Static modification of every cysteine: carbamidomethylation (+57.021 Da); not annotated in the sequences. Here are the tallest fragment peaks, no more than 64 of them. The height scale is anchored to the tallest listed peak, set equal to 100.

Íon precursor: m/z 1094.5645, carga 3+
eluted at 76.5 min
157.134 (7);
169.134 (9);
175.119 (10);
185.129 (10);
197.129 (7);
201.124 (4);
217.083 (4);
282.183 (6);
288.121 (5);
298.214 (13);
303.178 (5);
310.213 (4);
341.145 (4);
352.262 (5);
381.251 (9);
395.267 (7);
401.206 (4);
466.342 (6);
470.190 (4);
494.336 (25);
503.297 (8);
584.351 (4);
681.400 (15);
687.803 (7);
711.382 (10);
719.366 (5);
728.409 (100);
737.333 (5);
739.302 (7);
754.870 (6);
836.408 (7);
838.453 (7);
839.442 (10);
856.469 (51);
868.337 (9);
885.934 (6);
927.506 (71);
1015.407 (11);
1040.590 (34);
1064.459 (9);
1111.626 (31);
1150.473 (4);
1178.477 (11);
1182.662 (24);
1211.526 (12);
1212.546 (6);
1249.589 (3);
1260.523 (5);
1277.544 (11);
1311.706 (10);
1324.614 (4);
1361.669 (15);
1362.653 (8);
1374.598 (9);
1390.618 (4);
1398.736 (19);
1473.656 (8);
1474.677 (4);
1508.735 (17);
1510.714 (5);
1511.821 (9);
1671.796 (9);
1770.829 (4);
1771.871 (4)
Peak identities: 175.119 = y1; 303.178 = y2; 503.297 = y4; 728.409 = y6; 856.469 = y7; 927.506 = y8; 1040.590 = y9; 1111.626 = y10; 1182.662 = y11; 1311.706 = y12; 1398.736 = y13; 1511.821 = y14; 185.129 = b2; 298.214 = b3; 395.267 = b4; 494.336 = b5; 1361.669 = b13; 1508.735 = b14; 1671.796 = b15; 711.382 = y6-NH3; 838.453 = y7-H2O; 839.442 = y7-NH3; 157.134 = a2; 466.342 = a5; 169.134 = PV-CO internal; 197.129 = PV internal; 201.124 = LS internal; 217.083 = SE internal; 288.121 = SEA internal; 310.213 = LPV internal; 341.145 = PDQ internal; 401.206 = LSEA internal; 470.190 = PDQE internal
Assignment: ALLPVPDQEGPDEFYVLSEAALAQPQSLQR - 99%
PTMs: none | Elemental formula: C147H229N37O48 | Cleavages seen: 19 of 29 | Protein's organism: Zalophus californianus | Observed mass: 3280.672 Da | Order taken from the database: A1-L2, P6-E13, P25-Q26, S27-L28

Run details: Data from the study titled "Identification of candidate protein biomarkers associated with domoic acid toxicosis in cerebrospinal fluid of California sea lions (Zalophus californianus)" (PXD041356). The origin of the sample is Zalophus californianus. Proteomics of cerebrospinal fluid from stranded California sea lions to find candidate biomarkers of domoic acid toxicosis. Animals were grouped as acute toxicosis (n=8), chronic toxicosis (n=19) or no toxicosis (n=13), with 40 post-mortem CSF samples analysed label-free. Conditions of this sample: material: cerebrospinal fluid; setting: stranded animals in rehabilitation, collected post-mortem. The protease here was trypsin. The mass spectrometer was Orbitrap Fusion Lumos.